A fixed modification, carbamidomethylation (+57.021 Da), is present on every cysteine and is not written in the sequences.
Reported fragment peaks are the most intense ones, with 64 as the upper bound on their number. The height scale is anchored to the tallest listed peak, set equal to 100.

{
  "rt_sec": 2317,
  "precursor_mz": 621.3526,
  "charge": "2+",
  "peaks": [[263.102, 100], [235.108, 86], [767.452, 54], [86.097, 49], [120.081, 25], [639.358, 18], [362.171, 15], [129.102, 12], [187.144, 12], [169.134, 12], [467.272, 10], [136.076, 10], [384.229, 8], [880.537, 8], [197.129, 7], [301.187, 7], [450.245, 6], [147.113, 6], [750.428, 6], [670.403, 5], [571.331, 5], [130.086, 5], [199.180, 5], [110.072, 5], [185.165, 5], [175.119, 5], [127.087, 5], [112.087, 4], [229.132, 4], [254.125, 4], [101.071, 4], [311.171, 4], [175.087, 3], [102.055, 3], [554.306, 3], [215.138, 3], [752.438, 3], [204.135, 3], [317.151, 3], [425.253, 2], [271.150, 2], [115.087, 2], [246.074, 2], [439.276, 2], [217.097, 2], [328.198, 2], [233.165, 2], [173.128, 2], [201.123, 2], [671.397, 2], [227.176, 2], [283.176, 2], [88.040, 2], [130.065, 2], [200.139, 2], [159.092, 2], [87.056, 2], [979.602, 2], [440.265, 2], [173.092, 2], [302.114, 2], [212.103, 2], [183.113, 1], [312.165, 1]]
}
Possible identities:
- DFVIPVNRPGK | 99%
Modifications: none
Chemical formula: C57H92N16O15
Theoretical neutral mass: 1240.6928 Da
Backbone bonds with an ion: 8 of 10
Termini: one end was not made by the enzyme
Order taken from the database: D1-F2, N7-R8
Fragment ions: y1 (147.113), y2 (204.135), y3 (301.187), y5 (571.331), y6 (670.403), y7 (767.452), y7^2 (384.229), y8 (880.537), y9 (979.602), b2 (263.102), b3 (362.171), y1-18 (129.102), y1-17 (130.086), y3-18 (283.176), y4-18 (439.276), y4-17 (440.265), y7-17 (750.428), a1 (88.040), a2 (235.108), int(PV-28) (169.134), int(PV) (197.129), int(NR) (271.150), int(PVN) (311.171), int(PVNR) (467.272), imm L/I (86.097), imm N (87.056), imm R-17 (112.087), imm F (120.081)

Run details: The proteins had been digested by trypsin. MS/MS fragmentation: HCD.